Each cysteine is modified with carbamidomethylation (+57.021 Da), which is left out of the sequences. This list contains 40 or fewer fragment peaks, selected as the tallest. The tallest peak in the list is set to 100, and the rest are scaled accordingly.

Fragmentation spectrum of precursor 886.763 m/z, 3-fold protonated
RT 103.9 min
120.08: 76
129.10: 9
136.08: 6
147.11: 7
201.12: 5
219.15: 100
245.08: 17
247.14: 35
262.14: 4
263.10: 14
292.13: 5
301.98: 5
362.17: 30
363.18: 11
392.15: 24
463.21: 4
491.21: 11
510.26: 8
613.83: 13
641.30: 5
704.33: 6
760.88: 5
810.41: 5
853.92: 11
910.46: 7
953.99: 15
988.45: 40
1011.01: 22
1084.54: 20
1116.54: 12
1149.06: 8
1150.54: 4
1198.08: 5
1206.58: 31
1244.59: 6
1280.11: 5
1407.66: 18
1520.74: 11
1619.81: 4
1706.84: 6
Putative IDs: {"VFDEFNSLSVIYQKPSYMFTDK": "99%"}
Mods: none
Elemental formula: C124H180N26O37S
Bond coverage: 19 of 21
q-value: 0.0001
Precursor neutral mass: 2657.267 Da
Order taken from the database: P15-Y17
Annotated peaks: y1 = 147.11, y2 = 262.14, y3 = 363.18, y4 = 510.26, y5 = 641.30, y8 = 988.45, y9 = 1116.54, y10 = 1244.59, y11 = 1407.66, y11^2 = 704.33, y12 = 1520.74, y12^2 = 760.88, y13 = 1619.81, y13^2 = 810.41, y14 = 1706.84, y14^2 = 853.92, y15^2 = 910.46, y16^2 = 953.99, y17^2 = 1011.01, y18^2 = 1084.54, y19^2 = 1149.06, y20^2 = 1206.58, y21^2 = 1280.11, b2 = 247.14, b3 = 362.17, b4 = 491.21, y1-H2O = 129.10, a2 = 219.15, int SL = 201.12, int DE = 245.08, int FD = 263.10, int YQ = 292.13, int FDE = 392.15, imm. F = 120.08, imm. Y = 136.08

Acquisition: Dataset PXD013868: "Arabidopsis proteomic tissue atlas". Sample organism: Arabidopsis thaliana. The sample: strain: Columbia-0; genotype: wild type. The protease here was trypsin. MS instrument: Q Exactive HF | fragmentation: HCD.